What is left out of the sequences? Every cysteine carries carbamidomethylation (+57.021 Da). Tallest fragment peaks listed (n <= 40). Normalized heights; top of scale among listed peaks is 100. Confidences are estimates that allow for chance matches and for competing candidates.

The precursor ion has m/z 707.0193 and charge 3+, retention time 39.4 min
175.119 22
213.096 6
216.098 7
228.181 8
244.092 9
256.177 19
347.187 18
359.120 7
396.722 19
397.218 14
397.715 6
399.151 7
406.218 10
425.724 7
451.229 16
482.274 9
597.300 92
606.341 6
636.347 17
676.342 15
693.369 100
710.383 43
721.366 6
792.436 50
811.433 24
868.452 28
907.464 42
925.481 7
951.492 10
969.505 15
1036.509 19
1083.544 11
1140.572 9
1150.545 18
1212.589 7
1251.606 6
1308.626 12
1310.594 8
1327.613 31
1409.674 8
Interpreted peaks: 175.119 y(1); 451.229 y(3); 636.347 y(5); 693.369 y(6); 347.187 y(6)^2; 792.436 y(7); 396.722 y(7)^2; 907.464 y(8); 1036.509 y(9); 1150.545 y(10); 1251.606 y(11); 1308.626 y(12); 1409.674 y(13); 256.177 b(2); 482.274 b(4); 597.300 b(5); 710.383 b(6); 811.433 b(7); 406.218 b(7)^2; 868.452 b(8); 969.505 b(9); 1083.544 b(10); 1212.589 b(11); 1327.613 b(12); 676.342 y(6)-NH3; 397.218 b(7)-H2O^2; 425.724 b(8)-H2O^2; 951.492 b(9)-H2O; 1310.594 b(12)-NH3; 228.181 a(2); 216.098 internal TN; 244.092 internal NE; 359.120 internal NED
Candidate: RVPEDITGTNEDVGGKFER
How sure: 0.99
Modified residues: none
Chemical formula: C89H143N27O33
Theoretical neutral mass: 2118.0342 Da
Explained intensity: 94%
Backbone bonds with an ion: 14 of 18
Protein's organism: Dreissena polymorpha

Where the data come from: The sample was prepared from Dreissena polymorpha. Peptides were generated by digestion with trypsin. Instrument = Q Exactive.